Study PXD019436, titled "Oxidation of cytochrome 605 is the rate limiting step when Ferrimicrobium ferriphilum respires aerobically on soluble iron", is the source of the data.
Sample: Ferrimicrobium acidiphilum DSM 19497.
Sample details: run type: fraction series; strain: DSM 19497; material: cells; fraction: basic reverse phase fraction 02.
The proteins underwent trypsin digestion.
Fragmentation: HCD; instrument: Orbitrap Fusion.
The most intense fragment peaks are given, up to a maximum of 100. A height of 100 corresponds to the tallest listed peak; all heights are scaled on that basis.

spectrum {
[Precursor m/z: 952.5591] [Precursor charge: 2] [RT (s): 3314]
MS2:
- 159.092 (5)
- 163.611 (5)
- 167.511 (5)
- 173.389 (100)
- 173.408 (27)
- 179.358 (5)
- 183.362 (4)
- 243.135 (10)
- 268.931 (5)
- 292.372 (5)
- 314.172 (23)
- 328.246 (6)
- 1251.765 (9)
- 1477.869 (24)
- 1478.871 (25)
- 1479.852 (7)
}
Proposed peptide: LEALPEPVDLVIIAVNAK
Reliability: toss-up, 60%
Precursor neutral mass: 1903.104 Da
Peak annotations: {"243.135": "b2", "314.172": "b3", "1251.765": "y12", "1477.869": "y14", "1478.871": "y14 isotope"}